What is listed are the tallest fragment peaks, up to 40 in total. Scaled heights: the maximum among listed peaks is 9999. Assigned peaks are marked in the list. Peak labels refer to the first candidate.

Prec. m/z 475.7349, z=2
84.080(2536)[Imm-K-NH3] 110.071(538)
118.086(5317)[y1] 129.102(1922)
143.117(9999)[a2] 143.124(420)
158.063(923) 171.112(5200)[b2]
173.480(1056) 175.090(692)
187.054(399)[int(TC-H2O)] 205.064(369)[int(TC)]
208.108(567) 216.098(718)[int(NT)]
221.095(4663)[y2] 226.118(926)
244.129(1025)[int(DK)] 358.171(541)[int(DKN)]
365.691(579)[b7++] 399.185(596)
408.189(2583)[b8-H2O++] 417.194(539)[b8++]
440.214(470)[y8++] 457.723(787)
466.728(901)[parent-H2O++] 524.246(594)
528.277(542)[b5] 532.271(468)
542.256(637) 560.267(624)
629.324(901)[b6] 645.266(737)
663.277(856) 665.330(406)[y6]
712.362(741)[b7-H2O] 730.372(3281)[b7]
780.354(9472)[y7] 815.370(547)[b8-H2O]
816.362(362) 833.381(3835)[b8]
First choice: AVDKNTTCV
Certainty: 99%
Modifications: none | Formula: C38H67N11O15S | Calculated mass: 949.4539 Da | Matched intensity: 81% | Backbone bonds with an ion: 7 of 8 | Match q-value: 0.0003 | Neutral mass: 949.455 Da

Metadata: The sample under study is from Homo sapiens. The sample: run type: fraction series; strain: SK-N-MC expressing HLA-A*02:01; material: cells; health: Ewing sarcoma; treatment: interferon gamma; dose: 100 IU/mL; time: 24 h; extract: HLA class I peptides (bb7.2 immunoprecipitation); fraction: 9. The workflow contained no protease digestion step. Acquisition details: instrument Orbitrap Fusion, fragmentation HCD.